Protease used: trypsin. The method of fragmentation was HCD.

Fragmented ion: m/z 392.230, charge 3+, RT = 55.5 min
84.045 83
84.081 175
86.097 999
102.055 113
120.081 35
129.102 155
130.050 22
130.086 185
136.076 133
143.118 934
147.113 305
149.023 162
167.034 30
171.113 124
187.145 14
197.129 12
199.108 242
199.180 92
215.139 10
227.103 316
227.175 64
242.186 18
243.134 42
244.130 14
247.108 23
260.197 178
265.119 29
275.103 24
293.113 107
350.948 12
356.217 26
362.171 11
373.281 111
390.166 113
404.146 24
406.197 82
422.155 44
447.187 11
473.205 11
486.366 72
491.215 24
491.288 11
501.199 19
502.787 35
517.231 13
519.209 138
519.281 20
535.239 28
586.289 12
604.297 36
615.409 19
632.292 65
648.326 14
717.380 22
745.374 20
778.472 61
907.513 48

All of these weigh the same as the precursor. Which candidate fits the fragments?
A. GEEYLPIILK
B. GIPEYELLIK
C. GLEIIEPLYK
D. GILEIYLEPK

GIPEYELLIK, option B.

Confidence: 99%
Labelled peaks: 147.113 = y1, 260.197 = y2, 373.281 = y3, 187.145 = y3²⁺, 486.366 = y4, 615.409 = y5, 778.472 = y6, 907.513 = y7, 502.787 = y8²⁺, 171.113 = b2, 129.102 = y1-H2O, 130.086 = y1-NH3, 242.186 = y2-H2O, 143.118 = a2, 199.108 = internal-PE-CO, 199.180 = internal-LL-CO, 215.139 = internal-EL-CO, 227.103 = internal-PE, 227.175 = internal-LL, 243.134 = internal-EL, 265.119 = internal-EY-CO, 275.103 = internal-EY-H2O, 293.113 = internal-EY, 356.217 = internal-ELL, 390.166 = internal-PEY, 404.146 = internal-EYE-H2O, 406.197 = internal-YEL, 422.155 = internal-EYE, 519.209 = internal-PEYE, 519.281 = internal-YELL, 535.239 = internal-EYEL, 632.292 = internal-PEYEL, 745.374 = internal-PEYELL, 84.045 = imm. E-H2O, 84.081 = imm. K-NH3, 86.097 = imm. L/I, 102.055 = imm. E, 136.076 = imm. Y